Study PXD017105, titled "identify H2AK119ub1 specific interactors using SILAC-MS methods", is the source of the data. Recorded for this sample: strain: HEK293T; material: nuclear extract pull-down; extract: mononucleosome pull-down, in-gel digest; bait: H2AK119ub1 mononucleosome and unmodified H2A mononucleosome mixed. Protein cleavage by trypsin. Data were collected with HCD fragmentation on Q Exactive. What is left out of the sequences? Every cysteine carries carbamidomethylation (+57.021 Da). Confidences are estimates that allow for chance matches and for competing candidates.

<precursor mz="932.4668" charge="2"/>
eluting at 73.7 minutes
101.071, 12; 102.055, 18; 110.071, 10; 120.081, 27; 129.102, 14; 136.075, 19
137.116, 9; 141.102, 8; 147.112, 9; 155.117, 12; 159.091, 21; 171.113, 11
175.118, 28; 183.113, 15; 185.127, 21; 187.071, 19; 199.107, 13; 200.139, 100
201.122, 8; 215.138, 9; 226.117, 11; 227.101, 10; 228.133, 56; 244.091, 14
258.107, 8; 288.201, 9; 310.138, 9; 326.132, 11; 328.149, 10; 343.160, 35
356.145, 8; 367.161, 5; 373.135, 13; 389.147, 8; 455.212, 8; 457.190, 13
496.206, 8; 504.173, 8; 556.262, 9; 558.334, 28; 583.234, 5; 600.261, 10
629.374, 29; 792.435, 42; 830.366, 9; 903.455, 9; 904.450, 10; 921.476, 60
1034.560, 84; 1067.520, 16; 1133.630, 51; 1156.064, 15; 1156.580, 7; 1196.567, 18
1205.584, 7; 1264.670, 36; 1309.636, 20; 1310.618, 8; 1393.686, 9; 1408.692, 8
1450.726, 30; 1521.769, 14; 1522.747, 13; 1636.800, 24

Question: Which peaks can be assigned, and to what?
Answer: y1 +R 175.118; y2 +I 288.201; y5 +GNV 558.334; y6 +A 629.374; y7 +Y 792.435; y8 +E 921.476; y9 +I 1034.560; y10 +V 1133.630; y11 +M 1264.670; y13 +GE 1450.726; y14 +A 1521.769; y15 +D 1636.800; b2 +NI 228.133; b3 +D 343.160; b6 +AGE 600.261; b8 +MV 830.366; y8-NH3 904.450; b3-NH3 326.132; b6-NH3 583.234; a2 200.139; internal-DA 187.071; internal-DAG 244.091; internal-AGE 258.107; internal-DAGE 373.135; internal-AGEM 389.147; imm E 102.055; imm Y 136.075

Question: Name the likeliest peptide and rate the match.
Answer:
1) NIDAGEMVIEYAGNVIR (prob. 99%)

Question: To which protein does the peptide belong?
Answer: Histone-lysine N-methyltransferase 2A (KMT2A, Q03164), residues 3848 to 3864.

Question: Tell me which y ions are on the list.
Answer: y1, y2, y5, y6, y7, y8, y9, y10, y11, y13, y14 and y15.

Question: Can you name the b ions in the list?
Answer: b2, b3, b6 and b8.

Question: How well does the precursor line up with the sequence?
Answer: The theoretical value, m/z 932.4671, yields a relative error of -0.3 ppm.